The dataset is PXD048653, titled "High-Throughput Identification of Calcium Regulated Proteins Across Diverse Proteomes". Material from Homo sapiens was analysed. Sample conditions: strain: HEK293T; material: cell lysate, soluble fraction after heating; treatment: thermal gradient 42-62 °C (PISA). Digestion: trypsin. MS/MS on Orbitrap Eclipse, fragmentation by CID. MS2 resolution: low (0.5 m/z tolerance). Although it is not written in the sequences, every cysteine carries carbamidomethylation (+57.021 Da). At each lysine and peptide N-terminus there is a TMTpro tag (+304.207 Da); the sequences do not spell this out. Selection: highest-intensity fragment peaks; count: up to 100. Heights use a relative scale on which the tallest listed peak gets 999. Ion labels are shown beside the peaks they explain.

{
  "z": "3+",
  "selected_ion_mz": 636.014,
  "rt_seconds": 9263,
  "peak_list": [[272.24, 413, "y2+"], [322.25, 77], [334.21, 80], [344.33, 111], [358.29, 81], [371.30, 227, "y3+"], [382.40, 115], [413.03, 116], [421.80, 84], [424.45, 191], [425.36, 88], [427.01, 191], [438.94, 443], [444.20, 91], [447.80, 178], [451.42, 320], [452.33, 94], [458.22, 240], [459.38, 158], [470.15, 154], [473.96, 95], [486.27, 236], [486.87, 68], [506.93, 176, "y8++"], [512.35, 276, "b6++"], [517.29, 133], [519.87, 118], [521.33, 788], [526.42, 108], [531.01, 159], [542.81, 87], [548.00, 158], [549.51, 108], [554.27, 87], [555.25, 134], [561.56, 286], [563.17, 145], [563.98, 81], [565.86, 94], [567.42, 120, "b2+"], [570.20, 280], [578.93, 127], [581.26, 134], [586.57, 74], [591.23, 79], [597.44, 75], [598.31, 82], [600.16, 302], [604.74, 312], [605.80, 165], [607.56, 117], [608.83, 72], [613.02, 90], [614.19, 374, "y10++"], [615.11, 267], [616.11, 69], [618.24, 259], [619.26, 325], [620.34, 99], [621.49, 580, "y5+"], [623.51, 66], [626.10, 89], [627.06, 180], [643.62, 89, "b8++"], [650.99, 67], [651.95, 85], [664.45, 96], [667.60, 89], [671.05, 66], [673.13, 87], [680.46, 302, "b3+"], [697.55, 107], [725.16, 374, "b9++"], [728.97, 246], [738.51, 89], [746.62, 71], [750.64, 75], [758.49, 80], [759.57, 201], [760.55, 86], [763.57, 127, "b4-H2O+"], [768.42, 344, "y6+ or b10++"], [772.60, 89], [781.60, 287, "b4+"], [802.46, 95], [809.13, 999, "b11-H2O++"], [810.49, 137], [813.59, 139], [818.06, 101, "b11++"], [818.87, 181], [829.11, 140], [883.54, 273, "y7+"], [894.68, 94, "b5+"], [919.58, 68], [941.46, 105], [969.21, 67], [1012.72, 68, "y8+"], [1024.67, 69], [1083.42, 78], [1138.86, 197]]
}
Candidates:
1. YVITIEDFYSVPR, confident
Modified residues: only the fixed ones
Monoisotopic mass: 1905.0209 Da
Backbone bonds with an ion: 9 of 12
From protein: Ubiquitin carboxyl-terminal hydrolase 24 (USP24, Q9UPU5)
Residues: 934-946
Protein's organism: Homo sapiens
Observed mass: 1905.020 Da